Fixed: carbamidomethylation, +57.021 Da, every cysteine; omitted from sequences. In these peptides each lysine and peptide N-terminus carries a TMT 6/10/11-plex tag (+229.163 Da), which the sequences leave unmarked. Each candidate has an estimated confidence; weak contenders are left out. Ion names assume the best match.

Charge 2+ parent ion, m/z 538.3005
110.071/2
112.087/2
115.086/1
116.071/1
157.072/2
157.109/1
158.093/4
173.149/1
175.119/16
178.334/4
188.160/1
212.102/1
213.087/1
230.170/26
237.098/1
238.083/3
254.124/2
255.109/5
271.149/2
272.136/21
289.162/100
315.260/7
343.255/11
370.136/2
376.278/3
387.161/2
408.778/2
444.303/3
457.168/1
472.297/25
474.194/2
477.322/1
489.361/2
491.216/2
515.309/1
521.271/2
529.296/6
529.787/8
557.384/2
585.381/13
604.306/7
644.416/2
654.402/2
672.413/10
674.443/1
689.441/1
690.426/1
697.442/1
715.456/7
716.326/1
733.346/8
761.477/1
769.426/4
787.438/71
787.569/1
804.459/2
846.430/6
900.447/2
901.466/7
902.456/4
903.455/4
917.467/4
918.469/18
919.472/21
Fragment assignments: 175.119 y1; 289.162 y2; 491.216 y4; 604.306 y5; 733.346 y6; 343.255 b1; 472.297 b2; 585.381 b3; 672.413 b4; 787.438 b5; 157.109 y1-18; 158.093 y1-17; 271.149 y2-18; 272.136 y2-17; 387.161 y3-17; 474.194 y4-17; 716.326 y6-17; 654.402 b4-18; 769.426 b5-18; 315.260 a1; 444.303 a2; 557.384 a3; 644.416 a4; 529.296 precursor-18(2+); 529.787 precursor-17(2+); 112.087 immonium R-17; 230.170 intact tag
Peptide: LELSDNR
Est. probability: 99%
Molecular formula: C42[13C]4H79N12[15N]O16 | Mass error: -0.7 ppm | Explained intensity: 74% | Cleavages seen: 6 of 6 | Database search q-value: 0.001 | Measured neutral mass: 1074.586 Da

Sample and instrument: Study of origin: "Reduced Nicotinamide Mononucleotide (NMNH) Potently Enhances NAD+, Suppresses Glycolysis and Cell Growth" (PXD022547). The sample under study is from Homo sapiens. The sample was digested using trypsin. Instrument: Orbitrap Fusion Lumos; fragmentation: HCD.